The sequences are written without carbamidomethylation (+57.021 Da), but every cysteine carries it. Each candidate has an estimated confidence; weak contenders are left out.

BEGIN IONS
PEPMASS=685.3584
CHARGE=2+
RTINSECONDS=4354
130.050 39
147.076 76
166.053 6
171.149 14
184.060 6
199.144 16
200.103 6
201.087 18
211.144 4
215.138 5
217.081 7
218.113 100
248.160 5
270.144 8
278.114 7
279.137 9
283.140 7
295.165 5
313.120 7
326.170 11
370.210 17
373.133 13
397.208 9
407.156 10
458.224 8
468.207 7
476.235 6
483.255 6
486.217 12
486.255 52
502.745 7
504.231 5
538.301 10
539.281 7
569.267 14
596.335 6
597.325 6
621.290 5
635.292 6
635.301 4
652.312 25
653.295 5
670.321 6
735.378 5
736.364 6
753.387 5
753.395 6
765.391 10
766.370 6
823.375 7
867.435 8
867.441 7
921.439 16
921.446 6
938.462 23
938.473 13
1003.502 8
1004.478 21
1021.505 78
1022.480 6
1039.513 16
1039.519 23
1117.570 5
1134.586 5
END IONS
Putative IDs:
* DATPWVLAAVAGAGA, 60%
Precursor neutral mass: 1368.702 Da
Interpreted peaks:
y2 147.076
y3-H2O 200.103
y3 218.113
internal ATP 270.144
b6-H2O 652.312
b6 670.321
b7-H2O 765.391
b12-H2O 1134.586

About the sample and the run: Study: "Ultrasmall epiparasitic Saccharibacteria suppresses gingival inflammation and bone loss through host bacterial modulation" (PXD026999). The biological material was derived from Schaalia odontolytica. The study asks how association with the ultrasmall epibiont Saccharibacteria (TM7) changes its host bacterium Schaalia odontolytica XH001 and its ability to induce periodontal inflammation. Cell wall proteomes of XH001 cultures with and without the TM7 epibiont (5 biological replicates each) were compared by nanoLC-MS/MS. The protease used was trypsin. The instrument in this experiment was Orbitrap Fusion.